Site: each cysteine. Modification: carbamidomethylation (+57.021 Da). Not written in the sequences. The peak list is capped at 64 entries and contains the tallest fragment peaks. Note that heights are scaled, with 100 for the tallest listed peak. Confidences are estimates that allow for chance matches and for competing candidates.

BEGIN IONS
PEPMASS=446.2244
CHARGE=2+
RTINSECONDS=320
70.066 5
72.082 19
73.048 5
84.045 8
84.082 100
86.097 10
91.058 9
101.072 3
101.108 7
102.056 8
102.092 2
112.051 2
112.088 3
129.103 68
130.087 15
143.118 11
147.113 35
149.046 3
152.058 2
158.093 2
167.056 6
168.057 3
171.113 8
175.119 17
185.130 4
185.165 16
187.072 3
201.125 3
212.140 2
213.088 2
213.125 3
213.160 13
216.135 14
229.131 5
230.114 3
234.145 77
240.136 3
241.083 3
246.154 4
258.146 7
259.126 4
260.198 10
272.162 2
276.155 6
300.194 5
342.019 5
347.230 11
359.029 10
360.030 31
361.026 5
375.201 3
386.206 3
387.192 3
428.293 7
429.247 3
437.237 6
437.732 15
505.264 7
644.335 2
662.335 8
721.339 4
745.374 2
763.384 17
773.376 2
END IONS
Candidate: VASEQTEK - 80%; alternatively QTEEKEK - 5%
Neutral mass: 890.434 Da
What each peak is, assuming the first:
imm(V): 72.082
imm(E-18): 84.045
imm(K-17): 84.082
imm(Q): 101.072
imm(K): 101.108
imm(E): 102.056
y1-18: 129.103
y1-17: 130.087
a2: 143.118
y1: 147.113
b2: 171.113
b3-18: 240.136
b3: 258.146
y2-17: 259.126
y2: 276.155
b4: 387.192
y4: 505.264
y6: 721.339

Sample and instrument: Derived from Homo sapiens. Conditions of this sample: time: 1 h; method: label-free. The proteins had been digested by trypsin. Which fragmentation method? HCD.